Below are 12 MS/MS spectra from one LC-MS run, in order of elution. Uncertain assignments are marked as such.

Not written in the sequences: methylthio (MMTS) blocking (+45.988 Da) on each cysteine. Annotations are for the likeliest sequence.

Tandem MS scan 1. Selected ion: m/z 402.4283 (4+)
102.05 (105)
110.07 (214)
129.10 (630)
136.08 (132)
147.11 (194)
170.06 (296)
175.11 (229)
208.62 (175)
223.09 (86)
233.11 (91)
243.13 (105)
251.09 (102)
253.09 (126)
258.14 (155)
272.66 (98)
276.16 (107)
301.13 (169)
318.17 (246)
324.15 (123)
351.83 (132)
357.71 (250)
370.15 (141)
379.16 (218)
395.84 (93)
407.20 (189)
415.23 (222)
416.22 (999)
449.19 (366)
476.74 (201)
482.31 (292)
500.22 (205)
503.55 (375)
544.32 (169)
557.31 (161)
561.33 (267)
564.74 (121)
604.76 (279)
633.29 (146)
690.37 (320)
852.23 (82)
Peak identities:
147.11: y1 +K
276.16: y2 +E
407.20: y3 +M
253.09: b2 +DH
379.16: b6 2+
500.22: b8 2+ +LE
564.74: b9 2+ +E
129.10: y1-H2O
258.14: y2-H2O
251.09: b4-H2O 2+
370.15: b6-H2O 2+
102.05: imm(E)
110.07: imm(H)
Candidate peptides:
* DHHEHTLEEAMEK selected as M+1	90%
Mods: none
Theoretical neutral mass: 1604.6889 Da
Explained intensity: 29%
Observed mass: 1605.684 Da (M+1 peak)

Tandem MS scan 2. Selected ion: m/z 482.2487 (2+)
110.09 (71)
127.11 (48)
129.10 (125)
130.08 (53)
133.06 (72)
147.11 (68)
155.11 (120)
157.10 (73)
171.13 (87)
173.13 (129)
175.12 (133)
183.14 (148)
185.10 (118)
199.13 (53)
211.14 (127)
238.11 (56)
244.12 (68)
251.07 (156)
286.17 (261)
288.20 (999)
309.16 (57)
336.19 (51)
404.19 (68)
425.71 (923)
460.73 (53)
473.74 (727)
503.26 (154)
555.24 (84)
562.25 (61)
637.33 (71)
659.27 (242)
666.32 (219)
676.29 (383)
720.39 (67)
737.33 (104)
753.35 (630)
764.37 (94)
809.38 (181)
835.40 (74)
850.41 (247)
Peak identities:
175.12: y1 +R
404.19: y3 +DN
503.26: y4 +V
666.32: y5 +Y
753.35: y6 +S
850.41: y7 +P
425.71: y7 2+
211.14: b2 +LP
473.74: precursor-NH3 2+
562.25: internal PSYVD
676.29: internal PSYVDN
Candidate peptides:
* LPSYVDNR	99%
Mods: none
Theoretical neutral mass: 962.4821 Da
Explained intensity: 49%
Observed mass: 962.483 Da

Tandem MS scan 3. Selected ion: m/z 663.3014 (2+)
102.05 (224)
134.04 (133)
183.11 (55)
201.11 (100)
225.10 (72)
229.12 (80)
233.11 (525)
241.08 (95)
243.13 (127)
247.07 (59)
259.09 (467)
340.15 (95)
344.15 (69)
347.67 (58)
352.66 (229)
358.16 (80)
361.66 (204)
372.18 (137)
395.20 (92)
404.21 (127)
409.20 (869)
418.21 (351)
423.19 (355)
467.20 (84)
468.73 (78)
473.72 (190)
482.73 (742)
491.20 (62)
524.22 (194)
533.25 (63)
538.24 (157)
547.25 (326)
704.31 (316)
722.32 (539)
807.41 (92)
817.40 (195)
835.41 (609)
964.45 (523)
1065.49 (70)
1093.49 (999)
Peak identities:
134.04: y1 +D
233.11: y2 +V
491.20: y4 +EE
225.10: b2 +SH
467.20: b6
524.22: b7 +G
722.32: b9 +PT
361.66: b9 2+
835.41: b10 +I
418.21: b10 2+
964.45: b11 +E
482.73: b11 2+
1093.49: b12 +E
547.25: b12 2+
704.31: b9-H2O
352.66: b9-H2O 2+
817.40: b10-H2O
409.20: b10-H2O 2+
473.72: b11-H2O 2+
538.24: b12-H2O 2+
807.41: a10
1065.49: a12
229.12: internal EV
241.08: internal EE-H2O
243.13: internal IE
259.09: internal EE
340.15: internal EEV-H2O
358.16: internal EEV
372.18: internal IEE
102.05: imm(E)
Candidate peptides:
* SHGGAGGPTIEEVD	99%
Mods: none
Theoretical neutral mass: 1324.5895 Da
Explained intensity: 89%
Observed mass: 1324.588 Da

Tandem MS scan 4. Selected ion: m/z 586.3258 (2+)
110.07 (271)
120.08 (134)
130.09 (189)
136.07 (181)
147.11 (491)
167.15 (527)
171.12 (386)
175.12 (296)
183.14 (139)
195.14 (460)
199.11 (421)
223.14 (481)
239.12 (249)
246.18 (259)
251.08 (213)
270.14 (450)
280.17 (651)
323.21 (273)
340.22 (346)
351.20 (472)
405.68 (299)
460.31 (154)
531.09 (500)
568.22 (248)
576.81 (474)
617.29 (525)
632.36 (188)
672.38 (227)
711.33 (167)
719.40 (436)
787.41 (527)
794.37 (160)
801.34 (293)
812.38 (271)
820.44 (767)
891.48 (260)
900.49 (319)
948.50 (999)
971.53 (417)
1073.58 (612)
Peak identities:
175.12: y1 +R
787.41: y9
900.49: y10 +L
971.53: y11 +A
199.11: b2 +TP
270.14: b3 +A
171.12: a2
576.81: precursor-NH3 2+
Candidate peptides:
* TPALGGSGGPSLR selected as M+2	55%
Observed mass: 1170.637 Da (M+2 peak)

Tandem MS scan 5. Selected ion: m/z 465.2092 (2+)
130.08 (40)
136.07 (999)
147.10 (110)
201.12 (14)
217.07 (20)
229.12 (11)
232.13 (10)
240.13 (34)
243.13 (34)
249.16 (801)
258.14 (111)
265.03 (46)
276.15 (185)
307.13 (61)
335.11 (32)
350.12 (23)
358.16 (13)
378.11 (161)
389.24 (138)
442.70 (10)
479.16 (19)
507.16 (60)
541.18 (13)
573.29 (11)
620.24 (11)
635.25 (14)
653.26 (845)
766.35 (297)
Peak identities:
276.15: y2 +EK
389.24: y3 +I
653.26: y5 +CD
766.35: y6 +I
541.18: b4
130.08: y1-NH3
258.14: y2-H2O
635.25: y5-H2O
249.16: a2
201.12: internal DI-CO
229.12: internal DI
243.13: internal IE
358.16: internal DIE
378.11: internal ICD
507.16: internal CDIE
136.07: imm(Y)
Candidate peptides:
* YICDIEK	95%
Mods: only the fixed ones
Theoretical neutral mass: 928.4034 Da
Explained intensity: 91%
Observed mass: 928.404 Da

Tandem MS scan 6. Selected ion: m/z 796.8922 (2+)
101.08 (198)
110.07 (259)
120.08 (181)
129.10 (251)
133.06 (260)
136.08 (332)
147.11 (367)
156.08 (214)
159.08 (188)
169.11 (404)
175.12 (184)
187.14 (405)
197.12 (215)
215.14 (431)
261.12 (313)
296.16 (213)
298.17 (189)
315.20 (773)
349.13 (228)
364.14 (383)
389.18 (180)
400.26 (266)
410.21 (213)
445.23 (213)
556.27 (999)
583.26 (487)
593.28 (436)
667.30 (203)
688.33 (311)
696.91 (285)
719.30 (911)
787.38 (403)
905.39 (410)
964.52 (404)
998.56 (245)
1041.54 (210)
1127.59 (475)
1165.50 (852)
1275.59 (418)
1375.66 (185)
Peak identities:
315.20: y3 +PAK
964.52: y9
1127.59: y10 +Y
1375.66: y12 +CV
688.33: y12 2+
215.14: b2 +TL
364.14: b3 +C
1275.59: b11
129.10: y1-H2O
187.14: a2
110.07: imm(H)
136.08: imm(Y)
Candidate peptides:
* TLCVYGHLDVQPAK selected as M+3	50%
Observed mass: 1591.770 Da (M+3 peak)

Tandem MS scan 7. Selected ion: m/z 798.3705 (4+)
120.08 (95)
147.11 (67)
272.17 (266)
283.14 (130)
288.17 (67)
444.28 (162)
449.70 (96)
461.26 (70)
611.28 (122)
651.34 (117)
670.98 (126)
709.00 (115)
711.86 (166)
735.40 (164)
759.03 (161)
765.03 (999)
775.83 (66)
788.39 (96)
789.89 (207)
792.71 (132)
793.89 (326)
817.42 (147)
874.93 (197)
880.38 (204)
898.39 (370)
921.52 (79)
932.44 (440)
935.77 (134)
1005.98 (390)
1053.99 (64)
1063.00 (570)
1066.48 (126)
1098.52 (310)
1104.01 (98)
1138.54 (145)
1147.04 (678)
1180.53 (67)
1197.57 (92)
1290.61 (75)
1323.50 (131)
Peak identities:
147.11: y1 +K
444.28: y4 +PTV
921.52: y7 +WYK
461.26: y7 2+
817.42: y13 2+
874.93: y14 2+ +D
932.44: y15 2+ +D
1005.98: y16 2+ +F
1063.00: y17 2+ +N
709.00: y17 3+
1098.52: y18 2+ +A
1147.04: y19 2+ +P
765.03: y19 3+
1197.57: y20 2+ +T
1290.61: y22 2+ +GE
935.77: y24 3+ +PQ
611.28: b7
898.39: b10 +GET
1066.48: b12 +PA
1180.53: b13 +N
1053.99: y17-H2O 2+
1138.54: y19-NH3 2+
880.38: b10-H2O
283.14: internal GPQ
120.08: imm(F)
Candidate peptides:
* VN(deam)GGGPQGETPANFDDYHAFGHWYKPTVK	80%
* VNGGGPQ(deam)GETPANFDDYHAFGHWYKPTVK	5%
The peaks do not settle the modification site.
Observed mass: 3189.453 Da

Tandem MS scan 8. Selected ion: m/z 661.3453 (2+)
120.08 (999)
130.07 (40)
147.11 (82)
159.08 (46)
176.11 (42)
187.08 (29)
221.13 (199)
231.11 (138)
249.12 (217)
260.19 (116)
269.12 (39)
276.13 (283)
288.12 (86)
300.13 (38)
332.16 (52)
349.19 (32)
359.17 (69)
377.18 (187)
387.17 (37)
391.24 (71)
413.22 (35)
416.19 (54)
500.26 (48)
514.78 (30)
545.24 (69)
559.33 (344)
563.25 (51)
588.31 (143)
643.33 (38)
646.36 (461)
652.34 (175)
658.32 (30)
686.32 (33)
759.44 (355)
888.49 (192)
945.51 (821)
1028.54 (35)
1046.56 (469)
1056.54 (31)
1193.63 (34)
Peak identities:
147.11: y1 +K
646.36: y6
759.44: y7 +L
249.12: b2 +TF
563.25: b5 +EGQ
1056.54: y10-NH3
231.11: b2-H2O
545.24: b5-H2O
658.32: b6-H2O
221.13: a2
652.34: precursor-H2O 2+
120.08: imm(F)
Candidate peptides:
* TFEGQLQRTGGK	55%
Observed mass: 1320.676 Da

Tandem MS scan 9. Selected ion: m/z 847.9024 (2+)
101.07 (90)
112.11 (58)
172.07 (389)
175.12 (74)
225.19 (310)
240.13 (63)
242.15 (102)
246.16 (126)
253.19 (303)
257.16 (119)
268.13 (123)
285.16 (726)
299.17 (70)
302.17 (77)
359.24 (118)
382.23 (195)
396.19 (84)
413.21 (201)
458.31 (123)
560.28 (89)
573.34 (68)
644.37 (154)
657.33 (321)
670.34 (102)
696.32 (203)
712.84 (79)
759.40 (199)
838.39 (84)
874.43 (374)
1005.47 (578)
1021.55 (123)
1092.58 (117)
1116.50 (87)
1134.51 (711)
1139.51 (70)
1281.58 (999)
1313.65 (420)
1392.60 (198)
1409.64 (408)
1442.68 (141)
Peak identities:
175.12: y1 +R
246.16: y2 +A
359.24: y3 +I
458.31: y4 +V
573.34: y5 +D
644.37: y6 +A
759.40: y7 +D
874.43: y8 +D
1005.47: y9 +M
1134.51: y10 +E
1281.58: y11 +F
1409.64: y12 +Q
172.07: b2 +NG
285.16: b3 +L
413.21: b4 +Q
560.28: b5 +F
1116.50: y10-H2O
1392.60: y12-NH3
696.32: y12-H2O 2+
268.13: b3-NH3
396.19: b4-NH3
257.16: a3
838.39: precursor-H2O 2+
242.15: internal LQ
299.17: internal GLQ
101.07: imm(Q)
Candidate peptides:
* NGLQFEMDDADVIAR selected as M+1	90%
Mods: none
Theoretical neutral mass: 1692.7777 Da
Explained intensity: 73%
Observed mass: 1693.790 Da (M+1 peak)

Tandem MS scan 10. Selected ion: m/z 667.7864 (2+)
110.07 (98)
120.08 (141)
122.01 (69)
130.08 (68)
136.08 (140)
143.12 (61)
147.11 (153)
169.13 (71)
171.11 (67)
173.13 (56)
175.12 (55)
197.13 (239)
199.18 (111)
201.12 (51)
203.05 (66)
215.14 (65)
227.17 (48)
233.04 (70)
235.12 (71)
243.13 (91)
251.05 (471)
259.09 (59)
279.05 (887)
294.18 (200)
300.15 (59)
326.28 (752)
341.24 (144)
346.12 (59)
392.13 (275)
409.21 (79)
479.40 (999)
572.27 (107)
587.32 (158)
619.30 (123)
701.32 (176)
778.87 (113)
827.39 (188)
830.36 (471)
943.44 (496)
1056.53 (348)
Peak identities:
147.11: y1 +K
294.18: y2 +F
409.21: y3 +N(deam)
572.27: y4 +Y
701.32: y5 +E
830.36: y6 +E
943.44: y7 +L
1056.53: y8 +L
279.05: b2 +CE
392.13: b3 +L
122.01: a1
251.05: a2
199.18: internal LL-CO
215.14: internal EL-CO
227.17: internal LL
243.13: internal EL
259.09: internal EE
120.08: imm(F)
136.08: imm(Y)
Candidate peptides:
* CELLEEYN(deam)FK	99%
Mods: deamidation on N8
Theoretical neutral mass: 1333.5570 Da
Explained intensity: 55%
Observed mass: 1333.558 Da

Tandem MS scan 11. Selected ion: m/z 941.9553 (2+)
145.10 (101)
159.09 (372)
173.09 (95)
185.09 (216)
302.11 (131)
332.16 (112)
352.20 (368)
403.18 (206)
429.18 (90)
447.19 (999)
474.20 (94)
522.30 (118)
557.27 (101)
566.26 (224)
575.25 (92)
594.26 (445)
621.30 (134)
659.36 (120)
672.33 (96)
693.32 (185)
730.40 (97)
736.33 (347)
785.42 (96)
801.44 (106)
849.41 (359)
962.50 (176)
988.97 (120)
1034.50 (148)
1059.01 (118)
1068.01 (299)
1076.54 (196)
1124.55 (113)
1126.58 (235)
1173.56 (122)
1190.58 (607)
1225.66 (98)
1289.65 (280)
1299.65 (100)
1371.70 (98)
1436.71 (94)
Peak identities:
621.30: y5
736.33: y6 +D
849.41: y7 +I
962.50: y8 +L
1076.54: y9 +N
1190.58: y10 +N
1289.65: y11 +V
1436.71: y12 +F
185.09: b2 +(+26)-TG
332.16: b3 +F
447.19: b4 +D
594.26: b5 +F
693.32: b6 +V
1034.50: b9 +NNL
672.33: y6-CH4SO
785.42: y7-CH4SO
1126.58: y10-CH4SO
1173.56: y10-NH3
1225.66: y11-CH4SO
429.18: b4-H2O
566.26: a5
Candidate peptides:
* (+26)-TGFDFVNNLIDAM(ox)VER	85%
Mods: an acetaldehyde adduct on the N-terminus and oxidation on M13
Theoretical neutral mass: 1881.8931 Da
Explained intensity: 65%
Observed mass: 1881.896 Da

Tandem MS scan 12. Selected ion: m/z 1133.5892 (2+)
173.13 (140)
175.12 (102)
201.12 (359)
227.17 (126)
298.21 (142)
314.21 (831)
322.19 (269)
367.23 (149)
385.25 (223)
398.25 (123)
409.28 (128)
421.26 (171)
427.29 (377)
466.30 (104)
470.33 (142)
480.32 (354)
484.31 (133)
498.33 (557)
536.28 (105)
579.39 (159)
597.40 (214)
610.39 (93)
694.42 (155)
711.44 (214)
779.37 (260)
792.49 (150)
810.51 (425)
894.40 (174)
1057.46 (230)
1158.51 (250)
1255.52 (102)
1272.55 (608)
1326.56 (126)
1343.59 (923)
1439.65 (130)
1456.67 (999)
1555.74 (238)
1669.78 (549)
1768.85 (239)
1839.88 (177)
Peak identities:
175.12: y1 +R
322.19: y2 +F
421.26: y3 +V
536.28: y4 +D
779.37: y6 +NE
894.40: y7 +D
1057.46: y8 +Y
1158.51: y9 +T
1272.55: y10 +N
1343.59: y11 +A
1456.67: y12 +L
1555.74: y13 +V
1669.78: y14 +N
1768.85: y15 +V
1839.88: y16 +A
201.12: b2 +SI
314.21: b3 +L
427.29: b4 +L
498.33: b5 +A
597.40: b6 +V
711.44: b7 +N
810.51: b8 +V
1255.52: y10-NH3
1326.56: y11-NH3
1439.65: y12-NH3
409.28: b4-H2O
480.32: b5-H2O
579.39: b6-H2O
694.42: b7-NH3
792.49: b8-H2O
173.13: a2
470.33: a5
298.21: internal LLA
Candidate peptides:
* SILLAVNVLANTYDNEDVFR	99%
Mods: none
Theoretical neutral mass: 2265.1641 Da
Explained intensity: 91%
Observed mass: 2265.164 Da

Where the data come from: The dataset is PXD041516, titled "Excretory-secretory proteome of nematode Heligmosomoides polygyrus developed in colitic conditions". Species sampled: Heligmosomoides polygyrus bakeri. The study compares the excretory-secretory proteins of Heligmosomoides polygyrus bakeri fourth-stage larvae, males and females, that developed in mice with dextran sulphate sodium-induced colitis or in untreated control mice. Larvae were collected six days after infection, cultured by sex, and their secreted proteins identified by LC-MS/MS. L4 larvae collected 6 days post infection, cultured in vitro by sex; excretory-secretory proteins trypsin digested; LC-MS/MS on LTQ Orbitrap Elite (HCD); Mascot search against NCBInr Nematoda. Sample details: material: excretory-secretory products; time: L4 stage (6 days post infection). Enzyme: trypsin. The mass spectrometer used for acquisition was LTQ Orbitrap Elite.